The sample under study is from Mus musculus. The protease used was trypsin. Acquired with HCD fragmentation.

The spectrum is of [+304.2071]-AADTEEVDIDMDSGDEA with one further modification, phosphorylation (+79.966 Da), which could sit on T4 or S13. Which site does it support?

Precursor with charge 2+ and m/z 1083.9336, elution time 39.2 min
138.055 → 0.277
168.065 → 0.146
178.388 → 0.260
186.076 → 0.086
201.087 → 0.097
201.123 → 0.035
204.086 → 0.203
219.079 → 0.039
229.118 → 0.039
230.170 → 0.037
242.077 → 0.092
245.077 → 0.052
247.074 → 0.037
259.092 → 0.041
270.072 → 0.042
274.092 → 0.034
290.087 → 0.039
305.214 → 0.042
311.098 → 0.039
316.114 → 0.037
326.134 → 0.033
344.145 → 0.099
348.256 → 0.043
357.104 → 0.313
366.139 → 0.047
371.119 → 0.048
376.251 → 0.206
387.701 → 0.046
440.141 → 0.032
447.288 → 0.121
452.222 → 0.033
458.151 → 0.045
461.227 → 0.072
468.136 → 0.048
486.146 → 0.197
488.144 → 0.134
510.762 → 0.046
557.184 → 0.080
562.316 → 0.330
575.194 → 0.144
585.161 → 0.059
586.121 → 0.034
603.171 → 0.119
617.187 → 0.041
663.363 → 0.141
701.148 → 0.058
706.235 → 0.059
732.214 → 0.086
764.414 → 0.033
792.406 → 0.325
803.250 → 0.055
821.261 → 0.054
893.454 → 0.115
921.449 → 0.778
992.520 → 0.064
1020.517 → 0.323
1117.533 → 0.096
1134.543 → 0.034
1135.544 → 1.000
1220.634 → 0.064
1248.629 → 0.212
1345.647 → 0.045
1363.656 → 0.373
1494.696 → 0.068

S13, not T4, is consistent with b6 at 921.449, b8 at 1135.544 and b10 at 1363.656. It is on S13, making the peptide [+304.2071]-AADTEEVDIDMDS[+79.9663]GDEA.

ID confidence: near certain
Fragment ions: 201.087: y2-H2O | 201.123: internal-EV-CO | 219.079: internal-DM-CO | 229.118: internal-EV | 245.077: internal-DE | 247.074: internal-DM | 259.092: internal-EE | 305.214: intact tag | 316.114: y3-H2O | 326.134: internal-EVD-H2O | 344.145: internal-EVD | 348.256: a1 | 376.251: b1 | 447.288: b2 | 562.316: b3 | 575.194: y6-H3PO4 | 663.363: b4 | 706.235: y7-H3PO4 | 764.414: a5 | 792.406: b5 | 821.261: y8-H3PO4 | 893.454: a6 | 921.449: b6 | 992.520: a7 | 1020.517: b7 | 1117.533: b8-H2O | 1135.544: b8 | 1220.634: a9 | 1248.629: b9 | 1345.647: b10-H2O | 1363.656: b10 | 1494.696: b11